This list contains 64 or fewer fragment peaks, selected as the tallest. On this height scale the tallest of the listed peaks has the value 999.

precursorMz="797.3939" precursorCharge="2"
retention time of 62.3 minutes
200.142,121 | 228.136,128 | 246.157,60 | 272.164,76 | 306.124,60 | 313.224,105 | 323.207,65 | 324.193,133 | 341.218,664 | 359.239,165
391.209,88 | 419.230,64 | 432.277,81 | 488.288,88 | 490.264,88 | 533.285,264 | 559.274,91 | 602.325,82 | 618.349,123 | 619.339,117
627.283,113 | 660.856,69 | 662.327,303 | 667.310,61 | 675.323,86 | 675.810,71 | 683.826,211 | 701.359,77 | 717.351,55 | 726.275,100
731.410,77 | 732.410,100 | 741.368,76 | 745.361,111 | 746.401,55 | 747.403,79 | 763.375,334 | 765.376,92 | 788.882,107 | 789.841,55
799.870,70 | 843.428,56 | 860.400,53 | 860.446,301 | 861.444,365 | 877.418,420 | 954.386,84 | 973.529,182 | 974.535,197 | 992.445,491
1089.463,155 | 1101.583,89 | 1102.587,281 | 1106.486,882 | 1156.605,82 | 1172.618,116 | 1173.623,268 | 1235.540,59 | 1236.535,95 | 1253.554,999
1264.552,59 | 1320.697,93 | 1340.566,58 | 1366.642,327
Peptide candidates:
#1 NLLFNDNTEC[+71.0371]LAR - confident
Monoisotopic mass: 1592.7617 Da | Mass error: +7.2 ppm | Backbone bonds with an ion: 10 of 12 | Source protein: Lactotransferrin (LTF, P02788) | Location: 659-671
What each peak is: 1253.554 -> y10 | 1106.486 -> y9 | 341.218 -> b3 | 992.445 -> y8 | 877.418 -> y7 | 763.375 -> y6 | 1366.642 -> y11 | 662.327 -> y5 | 533.285 -> y4 | 683.826 -> y11^2+ | 359.239 -> y3 | 1089.463 -> y9-NH3 | 324.193 -> b3-NH3 | 228.136 -> b2 | 200.142 -> a2 | 627.283 -> y10^2+ | 745.361 -> y6-H2O | 788.882 -> prec-NH3^2+ | 313.224 -> a3 | 1236.535 -> y10-NH3 | 488.288 -> b4 | 602.325 -> b5 | 323.207 -> b3-H2O | 246.157 -> y2 | 1235.540 -> b10 | 717.351 -> b6 | 860.400 -> y7-NH3
Probable second peptide in the scan: SALFAQLNQGEAITK/2 at m/z 795.93, with 419.230 -> b4 | 490.264 -> b5 | 618.349 -> y6 | 731.410 -> b7 | 746.401 -> y7 | 860.446 -> y8 | 973.529 -> y9 | 1101.583 -> y10 | 1172.618 -> y11

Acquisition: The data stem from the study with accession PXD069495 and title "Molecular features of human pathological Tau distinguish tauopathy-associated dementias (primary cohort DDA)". Source organism: Homo sapiens. Recorded for this sample: material: cerebral cortex; clinical group: Alzheimer disease; extract: sarkosyl-insoluble fraction. The peptides come from proteins digested with trypsin. Instrument used: timsTOF Pro.